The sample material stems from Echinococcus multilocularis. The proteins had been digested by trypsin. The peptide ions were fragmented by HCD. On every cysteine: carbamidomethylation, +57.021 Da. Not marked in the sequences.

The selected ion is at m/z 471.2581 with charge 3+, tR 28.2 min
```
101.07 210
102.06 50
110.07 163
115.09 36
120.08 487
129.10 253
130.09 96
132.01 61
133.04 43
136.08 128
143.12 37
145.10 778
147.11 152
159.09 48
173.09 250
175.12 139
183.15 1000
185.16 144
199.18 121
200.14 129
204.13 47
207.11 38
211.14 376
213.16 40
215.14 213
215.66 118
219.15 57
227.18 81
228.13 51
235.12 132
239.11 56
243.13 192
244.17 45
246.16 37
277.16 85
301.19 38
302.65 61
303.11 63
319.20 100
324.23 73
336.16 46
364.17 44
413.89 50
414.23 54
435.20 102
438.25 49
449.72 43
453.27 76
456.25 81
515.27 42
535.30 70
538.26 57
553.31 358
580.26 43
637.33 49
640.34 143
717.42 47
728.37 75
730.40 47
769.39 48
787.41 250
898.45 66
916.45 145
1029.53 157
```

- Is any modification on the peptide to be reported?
  No, none to report.

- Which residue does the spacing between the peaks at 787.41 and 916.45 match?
  It works out to 129.04, which fits glutamate (E) (residue mass 129.04).

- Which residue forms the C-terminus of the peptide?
  The residue is lysine (K).

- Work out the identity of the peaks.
  147.11 → y(1)
319.20 → y(3)
456.25 → y(4)
553.31 → y(5)
277.16 → y(5)^2
640.34 → y(6)
787.41 → y(7)
916.45 → y(8)
1029.53 → y(9)
515.27 → y(9)^2
413.89 → y(11)^3
173.09 → b(2)
129.10 → y(1)-H2O
130.09 → y(1)-NH3
200.14 → y(2)-H2O
301.19 → y(3)-H2O
438.25 → y(4)-H2O
535.30 → y(5)-H2O
769.39 → y(7)-H2O
898.45 → y(8)-H2O
449.72 → y(8)-H2O^2
145.10 → a(2)
183.15 → int. PI-CO
199.18 → int. IL-CO
211.14 → int. PI
215.14 → int. LE-CO
227.18 → int. IL
235.12 → int. PH
239.11 → int. HT
243.13 → int. LE
324.23 → int. PIL
336.16 → int. PHT
453.27 → int. PILE
102.06 → imm(E)
110.07 → imm(H)
120.08 → imm(F)
414.23 → y(11)^3 iso1

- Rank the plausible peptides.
  TAPILEFSPHTAK (secure)